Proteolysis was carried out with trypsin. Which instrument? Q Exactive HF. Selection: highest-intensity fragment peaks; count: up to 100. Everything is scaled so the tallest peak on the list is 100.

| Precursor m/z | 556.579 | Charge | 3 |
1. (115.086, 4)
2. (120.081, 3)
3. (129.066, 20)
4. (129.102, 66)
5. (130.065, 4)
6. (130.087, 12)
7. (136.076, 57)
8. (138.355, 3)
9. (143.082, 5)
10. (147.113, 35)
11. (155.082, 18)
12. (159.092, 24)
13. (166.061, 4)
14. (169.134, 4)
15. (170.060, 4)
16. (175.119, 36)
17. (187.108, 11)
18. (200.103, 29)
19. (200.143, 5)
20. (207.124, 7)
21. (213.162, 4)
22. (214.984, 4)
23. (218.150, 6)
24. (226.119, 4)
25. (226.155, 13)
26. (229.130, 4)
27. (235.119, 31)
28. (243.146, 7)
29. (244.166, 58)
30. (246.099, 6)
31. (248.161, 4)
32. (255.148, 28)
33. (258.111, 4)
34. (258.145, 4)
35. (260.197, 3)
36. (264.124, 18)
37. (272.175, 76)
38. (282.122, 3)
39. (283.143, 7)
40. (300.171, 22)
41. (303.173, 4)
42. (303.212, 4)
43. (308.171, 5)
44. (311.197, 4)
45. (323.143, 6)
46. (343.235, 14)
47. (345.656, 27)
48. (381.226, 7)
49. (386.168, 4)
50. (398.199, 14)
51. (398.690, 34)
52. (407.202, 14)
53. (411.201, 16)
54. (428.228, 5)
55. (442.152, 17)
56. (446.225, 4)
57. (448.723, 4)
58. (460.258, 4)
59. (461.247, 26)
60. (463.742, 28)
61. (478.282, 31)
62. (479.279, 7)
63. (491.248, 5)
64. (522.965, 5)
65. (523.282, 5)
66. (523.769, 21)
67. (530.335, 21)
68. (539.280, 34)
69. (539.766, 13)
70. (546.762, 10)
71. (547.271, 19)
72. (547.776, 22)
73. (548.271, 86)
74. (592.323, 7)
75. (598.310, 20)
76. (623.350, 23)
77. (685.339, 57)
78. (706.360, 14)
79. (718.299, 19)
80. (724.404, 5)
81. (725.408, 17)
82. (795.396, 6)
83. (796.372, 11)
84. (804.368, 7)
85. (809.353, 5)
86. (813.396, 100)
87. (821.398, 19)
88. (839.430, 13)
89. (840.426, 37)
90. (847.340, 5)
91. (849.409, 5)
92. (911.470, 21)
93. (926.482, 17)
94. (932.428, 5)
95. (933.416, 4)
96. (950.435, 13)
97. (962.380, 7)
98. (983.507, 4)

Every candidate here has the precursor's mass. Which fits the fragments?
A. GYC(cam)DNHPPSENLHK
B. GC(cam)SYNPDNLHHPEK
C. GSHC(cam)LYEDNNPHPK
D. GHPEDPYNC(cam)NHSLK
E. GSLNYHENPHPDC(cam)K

Answer: C

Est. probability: 99%
Matched peaks: 129.102 = y1-18; 244.166 = y2; 136.076 = immonium Y; 147.113 = y1; 478.282 = y4; 461.247 = y4-17; 718.299 = b6; 821.398 = y7; 442.152 = b4; 411.201 = y7^2+; 706.360 = y6; 226.155 = y2-18; 950.435 = y8; 130.087 = y1-17; 804.368 = y7-17; 962.380 = b8; 592.323 = y5; 381.226 = y3; 932.428 = y8-18; 847.340 = b7; 933.416 = y8-17; 282.122 = b3
Looks chimeric with: AGAADTPEHLK, 2+, precursor 555.28. Ions: 129.066 = b2; 200.103 = b3; 260.197 = y2; 386.168 = b5; 623.350 = y5; 724.404 = y6; 839.430 = y7